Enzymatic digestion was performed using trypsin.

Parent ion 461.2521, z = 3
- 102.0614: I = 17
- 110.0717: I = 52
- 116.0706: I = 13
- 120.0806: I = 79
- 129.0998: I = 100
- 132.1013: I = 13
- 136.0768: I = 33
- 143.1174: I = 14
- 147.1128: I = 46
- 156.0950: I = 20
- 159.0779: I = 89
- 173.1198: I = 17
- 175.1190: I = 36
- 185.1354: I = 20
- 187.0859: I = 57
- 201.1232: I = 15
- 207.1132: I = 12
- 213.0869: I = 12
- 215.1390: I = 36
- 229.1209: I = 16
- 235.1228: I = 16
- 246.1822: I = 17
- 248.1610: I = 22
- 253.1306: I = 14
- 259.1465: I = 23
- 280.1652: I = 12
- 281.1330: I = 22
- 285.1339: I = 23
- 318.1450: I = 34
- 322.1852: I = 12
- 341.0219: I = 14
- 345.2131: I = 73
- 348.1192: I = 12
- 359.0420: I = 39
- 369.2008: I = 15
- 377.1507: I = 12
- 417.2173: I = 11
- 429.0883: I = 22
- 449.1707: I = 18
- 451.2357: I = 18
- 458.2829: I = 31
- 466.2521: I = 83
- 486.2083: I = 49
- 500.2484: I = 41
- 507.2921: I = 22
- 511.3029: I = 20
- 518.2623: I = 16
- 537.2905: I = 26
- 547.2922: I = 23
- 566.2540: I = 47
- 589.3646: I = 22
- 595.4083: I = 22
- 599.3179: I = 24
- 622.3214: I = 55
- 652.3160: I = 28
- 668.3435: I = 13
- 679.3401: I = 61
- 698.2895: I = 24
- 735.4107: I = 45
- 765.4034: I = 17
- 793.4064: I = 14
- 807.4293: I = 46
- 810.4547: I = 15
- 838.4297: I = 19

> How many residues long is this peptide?
Residue count: 12.

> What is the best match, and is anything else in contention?
HFSNPDLLIPTK
Confidence: 0.98

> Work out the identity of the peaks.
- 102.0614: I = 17 unassigned
- 110.0717: I = 52 immonium H
- 116.0706: I = 13 y2-NH3++
- 120.0806: I = 79 immonium F
- 129.0998: I = 100 unassigned
- 132.1013: I = 13 unassigned
- 136.0768: I = 33 unassigned
- 143.1174: I = 14 unassigned
- 147.1128: I = 46 y1+
- 156.0950: I = 20 unassigned
- 159.0779: I = 89 unassigned
- 173.1198: I = 17 unassigned
- 175.1190: I = 36 unassigned
- 185.1354: I = 20 unassigned
- 187.0859: I = 57 unassigned
- 201.1232: I = 15 unassigned
- 207.1132: I = 12 unassigned
- 213.0869: I = 12 unassigned
- 215.1390: I = 36 unassigned
- 229.1209: I = 16 unassigned
- 235.1228: I = 16 unassigned
- 246.1822: I = 17 unassigned
- 248.1610: I = 22 y2+
- 253.1306: I = 14 unassigned
- 259.1465: I = 23 unassigned
- 280.1652: I = 12 unassigned
- 281.1330: I = 22 unassigned
- 285.1339: I = 23 b2+
- 318.1450: I = 34 unassigned
- 322.1852: I = 12 unassigned
- 341.0219: I = 14 unassigned
- 345.2131: I = 73 y3+
- 348.1192: I = 12 unassigned
- 359.0420: I = 39 unassigned
- 369.2008: I = 15 unassigned
- 377.1507: I = 12 unassigned
- 417.2173: I = 11 unassigned
- 429.0883: I = 22 unassigned
- 449.1707: I = 18 unassigned
- 451.2357: I = 18 unassigned
- 458.2829: I = 31 unassigned
- 466.2521: I = 83 unassigned
- 486.2083: I = 49 b4+
- 500.2484: I = 41 unassigned
- 507.2921: I = 22 unassigned
- 511.3029: I = 20 unassigned
- 518.2623: I = 16 unassigned
- 537.2905: I = 26 unassigned
- 547.2922: I = 23 unassigned
- 566.2540: I = 47 unassigned
- 589.3646: I = 22 unassigned
- 595.4083: I = 22 unassigned
- 599.3179: I = 24 unassigned
- 622.3214: I = 55 unassigned
- 652.3160: I = 28 unassigned
- 668.3435: I = 13 unassigned
- 679.3401: I = 61 unassigned
- 698.2895: I = 24 b6+
- 735.4107: I = 45 unassigned
- 765.4034: I = 17 unassigned
- 793.4064: I = 14 unassigned
- 807.4293: I = 46 unassigned
- 810.4547: I = 15 unassigned
- 838.4297: I = 19 unassigned

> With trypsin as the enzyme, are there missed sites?
No.

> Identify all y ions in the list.
y1, y2 and y3.

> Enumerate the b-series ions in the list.
b2, b4 and b6.